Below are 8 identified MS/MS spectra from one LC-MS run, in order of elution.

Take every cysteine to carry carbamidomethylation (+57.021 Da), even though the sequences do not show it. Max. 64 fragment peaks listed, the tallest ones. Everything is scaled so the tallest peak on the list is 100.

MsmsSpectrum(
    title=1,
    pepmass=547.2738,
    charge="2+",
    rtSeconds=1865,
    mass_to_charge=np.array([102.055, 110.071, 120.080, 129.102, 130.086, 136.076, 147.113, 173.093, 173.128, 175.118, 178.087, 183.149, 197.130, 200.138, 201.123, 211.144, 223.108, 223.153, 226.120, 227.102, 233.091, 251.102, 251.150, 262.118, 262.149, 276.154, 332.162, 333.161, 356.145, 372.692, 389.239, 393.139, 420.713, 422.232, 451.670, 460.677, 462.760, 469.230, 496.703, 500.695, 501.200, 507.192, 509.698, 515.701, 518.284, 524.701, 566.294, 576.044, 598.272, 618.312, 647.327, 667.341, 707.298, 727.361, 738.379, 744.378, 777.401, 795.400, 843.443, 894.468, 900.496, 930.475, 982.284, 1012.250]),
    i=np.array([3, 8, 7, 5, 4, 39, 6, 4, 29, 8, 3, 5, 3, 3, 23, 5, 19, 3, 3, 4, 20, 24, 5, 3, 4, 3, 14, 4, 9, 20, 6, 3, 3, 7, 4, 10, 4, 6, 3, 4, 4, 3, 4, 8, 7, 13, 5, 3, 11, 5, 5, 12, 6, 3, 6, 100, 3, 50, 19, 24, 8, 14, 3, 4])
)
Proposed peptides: {"YSVPEELEK": "almost certain"}
Modifications: none; Chemical formula: C49H76N10O18; Theoretical neutral mass: 1092.5339 Da; Bond coverage: 8 of 8; Precursor neutral mass: 1092.533 Da
Ion assignments: y(6) = 744.378; imm Y = 136.076; b(2) = 251.102; b(2)-H2O = 233.091; y(6)^2 = 372.692; a(2) = 223.108; y(7) = 843.443; y(8) = 930.475; b(3)-H2O = 332.162; int PEELE = 598.272; int PEE = 356.145; y(7)^2 = 422.232; y(4) = 518.284; int PEEL = 469.230; y(1) = 147.113; y(3) = 389.239; y(5) = 647.327; y(1)-H2O = 129.102; int PE = 227.102; y(1)-NH3 = 130.086; y(2) = 276.154; imm E = 102.055; y(6)-NH3 = 727.361; int VP = 197.130
Likely also present: SLVGATYVER [z=2] - y(1) = 175.118; b(2) = 201.123; y(4) = 566.294; y(5) = 667.341; y(6) = 738.379; y(7) = 795.400; y(8) = 894.468

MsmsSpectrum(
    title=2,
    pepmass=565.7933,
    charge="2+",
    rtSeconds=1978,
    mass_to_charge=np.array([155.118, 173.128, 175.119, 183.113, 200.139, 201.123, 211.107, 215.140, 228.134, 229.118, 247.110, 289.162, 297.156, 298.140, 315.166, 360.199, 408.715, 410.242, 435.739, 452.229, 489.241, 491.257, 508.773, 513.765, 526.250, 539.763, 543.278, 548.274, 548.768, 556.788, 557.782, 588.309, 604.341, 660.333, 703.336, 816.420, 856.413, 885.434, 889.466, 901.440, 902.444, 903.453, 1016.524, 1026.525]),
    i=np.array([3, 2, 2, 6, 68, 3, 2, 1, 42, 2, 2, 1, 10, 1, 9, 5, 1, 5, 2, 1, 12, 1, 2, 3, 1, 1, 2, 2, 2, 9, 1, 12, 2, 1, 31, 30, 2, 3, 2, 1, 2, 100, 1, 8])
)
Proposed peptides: {"NLSLDVEANR": "almost certain"}
Modifications: none; Chemical formula: C46H79N15O18; Theoretical neutral mass: 1129.5728 Da; Bond coverage: 9 of 9; Precursor neutral mass: 1129.572 Da
Ion assignments: y(8) = 903.453; a(2) = 200.139; b(2) = 228.134; y(6) = 703.336; y(7) = 816.420; y(4) = 489.241; y(5) = 588.309; b(3)-H2O = 297.156; b(3) = 315.166; p-H2O^2 = 556.788; int LS-H2O = 183.113; y(3) = 360.199; b(4)-H2O = 410.242; int LS = 201.123; y(8)-H2O = 885.434; b(2)-NH3 = 211.107; b(5) = 543.278; y(9)^2 = 508.773; y(1) = 175.119; int LD = 229.118; int LS-CO = 173.128; y(2) = 289.162; b(5)-NH3 = 526.250; b(3)-NH3 = 298.140; y(7)^2 = 408.715; y(8)^2 = 452.229

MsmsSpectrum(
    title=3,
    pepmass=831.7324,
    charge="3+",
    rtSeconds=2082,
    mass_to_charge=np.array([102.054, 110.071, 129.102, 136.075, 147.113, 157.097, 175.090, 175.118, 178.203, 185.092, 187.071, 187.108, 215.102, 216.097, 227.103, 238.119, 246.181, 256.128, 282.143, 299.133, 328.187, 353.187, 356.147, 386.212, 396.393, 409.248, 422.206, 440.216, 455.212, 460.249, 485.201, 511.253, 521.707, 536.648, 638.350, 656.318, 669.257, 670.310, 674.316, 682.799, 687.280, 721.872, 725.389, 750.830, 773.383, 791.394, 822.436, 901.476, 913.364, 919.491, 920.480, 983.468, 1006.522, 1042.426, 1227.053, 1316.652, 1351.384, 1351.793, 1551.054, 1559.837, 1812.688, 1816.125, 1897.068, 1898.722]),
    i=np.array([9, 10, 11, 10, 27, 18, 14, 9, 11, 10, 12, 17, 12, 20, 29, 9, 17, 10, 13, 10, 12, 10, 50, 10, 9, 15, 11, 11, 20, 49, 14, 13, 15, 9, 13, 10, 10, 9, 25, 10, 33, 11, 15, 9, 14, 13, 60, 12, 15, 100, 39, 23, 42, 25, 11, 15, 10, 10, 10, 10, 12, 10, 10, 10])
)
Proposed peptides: {"MANTTGEPEEVSGALSPPSASAYVK": "highly likely"}
Modifications: none; Chemical formula: C106H169N27O40S; Theoretical neutral mass: 2492.1741 Da; Bond coverage: 8 of 24; Precursor neutral mass: 2492.175 Da
Ion assignments: y(9) = 919.491; y(8) = 822.436; int EPE = 356.147; y(9)^2 = 460.249; y(10) = 1006.522; b(7)-H2O = 687.280; int EP = 227.103; y(1) = 147.113; b(10)-H2O = 1042.426; int PEEV = 455.212; int NT = 216.097; int SP-CO = 157.097; y(2) = 246.181; int VS = 187.108; b(9)-H2O = 913.364; y(3) = 409.248; y(7) = 725.389; y(16)-NH3^2 = 773.383; a(2) = 175.090; int PPSASA = 511.253; y(6) = 638.350; int SPP = 282.143; int GE = 187.071; y(9)-H2O = 901.476; int PPSAS = 440.216; y(1)-H2O = 129.102; int SP = 185.092; imm Y = 136.075; int PSA = 256.128; int PSA-H2O = 238.119; imm E = 102.054

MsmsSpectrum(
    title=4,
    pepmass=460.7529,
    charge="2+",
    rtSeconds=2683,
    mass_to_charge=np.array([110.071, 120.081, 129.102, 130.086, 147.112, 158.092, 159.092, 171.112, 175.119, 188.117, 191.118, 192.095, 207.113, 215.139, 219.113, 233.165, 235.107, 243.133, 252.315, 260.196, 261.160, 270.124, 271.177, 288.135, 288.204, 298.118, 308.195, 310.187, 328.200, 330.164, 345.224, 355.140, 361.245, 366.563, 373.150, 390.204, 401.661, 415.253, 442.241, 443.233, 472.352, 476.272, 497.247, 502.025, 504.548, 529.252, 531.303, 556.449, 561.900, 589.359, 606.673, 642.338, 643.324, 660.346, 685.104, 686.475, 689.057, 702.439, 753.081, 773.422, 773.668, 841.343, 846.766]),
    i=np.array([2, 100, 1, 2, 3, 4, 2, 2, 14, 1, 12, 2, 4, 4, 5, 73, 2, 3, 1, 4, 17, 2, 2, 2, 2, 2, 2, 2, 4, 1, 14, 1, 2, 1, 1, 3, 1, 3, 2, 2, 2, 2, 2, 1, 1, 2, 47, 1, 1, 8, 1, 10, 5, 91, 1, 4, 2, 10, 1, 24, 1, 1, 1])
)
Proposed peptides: {"FLEWGLR": "almost certain"}
Modifications: none; Chemical formula: C45H65N11O10; Theoretical neutral mass: 919.4916 Da; Bond coverage: 5 of 6; Precursor neutral mass: 919.491 Da
Ion assignments: imm F = 120.081; y(5) = 660.346; a(2) = 233.165; y(4) = 531.303; b(2) = 261.160; y(1) = 175.119; y(3) = 345.224; y(5)-H2O = 642.338; y(5)-NH3 = 643.324; y(3)-NH3 = 328.200; int LE-CO = 215.139; y(1)-NH3 = 158.092; b(3) = 390.204; int LE = 243.133; y(2) = 288.204; y(2)-NH3 = 271.177; imm W = 159.092; int GL = 171.112; int EWG = 373.150; int EWG-H2O = 355.140

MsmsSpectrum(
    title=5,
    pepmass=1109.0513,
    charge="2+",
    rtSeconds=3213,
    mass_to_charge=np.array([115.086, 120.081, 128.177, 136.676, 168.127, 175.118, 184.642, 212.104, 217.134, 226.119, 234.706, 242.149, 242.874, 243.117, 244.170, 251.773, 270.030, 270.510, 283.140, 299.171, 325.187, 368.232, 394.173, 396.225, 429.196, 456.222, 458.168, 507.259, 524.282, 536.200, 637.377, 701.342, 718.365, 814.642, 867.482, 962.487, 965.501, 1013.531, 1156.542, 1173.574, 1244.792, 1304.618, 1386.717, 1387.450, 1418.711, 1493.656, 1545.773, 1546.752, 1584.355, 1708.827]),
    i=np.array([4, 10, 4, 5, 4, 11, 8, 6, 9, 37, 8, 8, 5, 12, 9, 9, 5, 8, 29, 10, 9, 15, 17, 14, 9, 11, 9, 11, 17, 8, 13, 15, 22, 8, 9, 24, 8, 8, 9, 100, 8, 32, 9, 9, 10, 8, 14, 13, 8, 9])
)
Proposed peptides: {"FEPQGLQLMPNPFPNNFAR": "highly likely"}
Modifications: none; Chemical formula: C102H149N27O27S; Theoretical neutral mass: 2216.0837 Da; Bond coverage: 7 of 18; Precursor neutral mass: 2216.088 Da
Ion assignments: y(10) = 1173.574; y(11) = 1304.618; int PQG = 283.140; y(8) = 962.487; y(6) = 718.365; int PQGLQ = 524.282; y(6)-NH3 = 701.342; y(13) = 1545.773; int PQGL = 396.225; y(4) = 507.259; y(1) = 175.118; int PNPF = 456.222; imm F = 120.081; int QGL = 299.171; y(10)-NH3 = 1156.542

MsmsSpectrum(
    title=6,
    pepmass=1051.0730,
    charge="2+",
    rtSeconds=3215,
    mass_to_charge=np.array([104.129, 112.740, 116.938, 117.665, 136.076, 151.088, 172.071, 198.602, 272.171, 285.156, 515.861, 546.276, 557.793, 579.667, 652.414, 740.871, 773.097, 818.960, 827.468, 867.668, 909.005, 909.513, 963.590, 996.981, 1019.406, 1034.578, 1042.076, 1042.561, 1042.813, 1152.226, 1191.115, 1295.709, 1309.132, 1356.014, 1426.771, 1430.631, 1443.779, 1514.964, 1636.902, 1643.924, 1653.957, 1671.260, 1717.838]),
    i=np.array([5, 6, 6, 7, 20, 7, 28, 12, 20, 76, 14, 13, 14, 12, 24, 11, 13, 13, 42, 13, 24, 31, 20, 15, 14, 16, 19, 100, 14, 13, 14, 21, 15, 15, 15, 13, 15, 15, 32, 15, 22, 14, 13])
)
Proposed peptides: {"NGIYPLMNFAATRPLGLPR": "highly likely"}
Modifications: none; Chemical formula: C96H153N27O24S; Theoretical neutral mass: 2100.1302 Da; Bond coverage: 6 of 18; Precursor neutral mass: 2100.131 Da
Ion assignments: p-NH3^2 = 1042.561; b(3) = 285.156; y(15)^2 = 827.468; y(15)-NH3 = 1636.902; y(16)^2+i = 909.513; b(2) = 172.071; y(16)^2 = 909.005; y(6) = 652.414; y(15) = 1653.957; y(12)-NH3 = 1295.709; y(9)-NH3 = 963.590; y(2) = 272.171; imm Y = 136.076; p-H2O^2 = 1042.076; y(13) = 1443.779; y(13)-NH3 = 1426.771; y(15)-NH3^2 = 818.960

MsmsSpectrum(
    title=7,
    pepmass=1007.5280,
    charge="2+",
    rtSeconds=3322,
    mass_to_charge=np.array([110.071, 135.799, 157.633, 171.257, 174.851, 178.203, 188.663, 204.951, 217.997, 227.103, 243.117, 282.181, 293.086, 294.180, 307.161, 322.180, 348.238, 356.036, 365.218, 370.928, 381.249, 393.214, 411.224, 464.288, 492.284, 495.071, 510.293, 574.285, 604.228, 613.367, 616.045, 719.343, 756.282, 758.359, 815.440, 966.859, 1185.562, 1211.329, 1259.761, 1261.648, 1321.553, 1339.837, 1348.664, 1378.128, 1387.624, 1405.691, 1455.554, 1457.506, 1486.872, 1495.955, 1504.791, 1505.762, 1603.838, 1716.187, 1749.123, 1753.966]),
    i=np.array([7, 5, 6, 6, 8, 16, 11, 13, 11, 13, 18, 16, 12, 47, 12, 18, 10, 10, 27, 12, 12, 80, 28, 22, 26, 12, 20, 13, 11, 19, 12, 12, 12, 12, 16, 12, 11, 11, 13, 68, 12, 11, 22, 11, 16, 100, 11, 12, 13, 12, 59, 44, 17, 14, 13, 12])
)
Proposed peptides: {"EPLAVVGSPYWMAPEVLR": "highly likely"}
Modifications: none; Chemical formula: C94H144N22O25S; Theoretical neutral mass: 2013.0394 Da; Bond coverage: 8 of 17; Precursor neutral mass: 2013.041 Da
Ion assignments: y(12) = 1405.691; b(4)-H2O = 393.214; y(10) = 1261.648; y(13) = 1504.791; b(4) = 411.224; b(5)-H2O = 492.284; y(11) = 1348.664; b(5) = 510.293; y(5) = 613.367; b(3)-H2O = 322.180; y(14) = 1603.838; int PLA = 282.181; y(7) = 815.440; b(2) = 227.103; y(9)-NH3^2 = 574.285; int PLAV = 381.249

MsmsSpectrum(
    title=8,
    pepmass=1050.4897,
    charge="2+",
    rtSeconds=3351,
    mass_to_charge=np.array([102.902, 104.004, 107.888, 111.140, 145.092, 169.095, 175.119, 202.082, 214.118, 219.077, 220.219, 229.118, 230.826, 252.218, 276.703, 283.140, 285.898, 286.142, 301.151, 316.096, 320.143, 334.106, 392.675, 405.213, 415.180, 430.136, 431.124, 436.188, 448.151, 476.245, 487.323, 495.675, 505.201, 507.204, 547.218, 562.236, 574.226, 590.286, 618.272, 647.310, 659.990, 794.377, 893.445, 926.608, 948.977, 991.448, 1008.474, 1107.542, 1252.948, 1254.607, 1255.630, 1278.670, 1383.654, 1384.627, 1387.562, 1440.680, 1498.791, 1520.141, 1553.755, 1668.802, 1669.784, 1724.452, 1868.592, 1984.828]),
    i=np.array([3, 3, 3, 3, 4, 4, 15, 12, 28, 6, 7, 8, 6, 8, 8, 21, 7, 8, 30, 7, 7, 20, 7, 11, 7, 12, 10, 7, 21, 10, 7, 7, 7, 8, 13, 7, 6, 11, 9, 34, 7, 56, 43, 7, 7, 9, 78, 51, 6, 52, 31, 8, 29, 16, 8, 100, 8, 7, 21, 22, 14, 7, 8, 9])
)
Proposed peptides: {"VNSMDLGEFVDVFGNATER": "almost certain"}
Modifications: none; Chemical formula: C90H138N24O32S; Theoretical neutral mass: 2098.9630 Da; Bond coverage: 16 of 18; Precursor neutral mass: 2098.965 Da
Ion assignments: y(13) = 1440.680; y(9) = 1008.474; y(7) = 794.377; y(11) = 1254.607; y(10) = 1107.542; y(8) = 893.445; y(6) = 647.310; b(3) = 301.151; y(12) = 1383.654; b(2) = 214.118; y(15) = 1668.802; int NSMD = 448.151; y(14) = 1553.755; b(3)-H2O = 283.140; int SMD = 334.106; y(1) = 175.119; b(5) = 547.218; int NS = 202.082; y(3) = 405.213; y(5) = 590.286; y(4) = 476.245; y(9)-NH3 = 991.448; int DLG = 286.142; int DL = 229.118; int DLGE = 415.180; int SMD-H2O = 316.096

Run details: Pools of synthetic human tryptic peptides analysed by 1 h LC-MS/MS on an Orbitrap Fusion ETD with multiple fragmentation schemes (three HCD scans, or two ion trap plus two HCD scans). Fragmentation type: HCD. These are synthetic peptides, not a digest.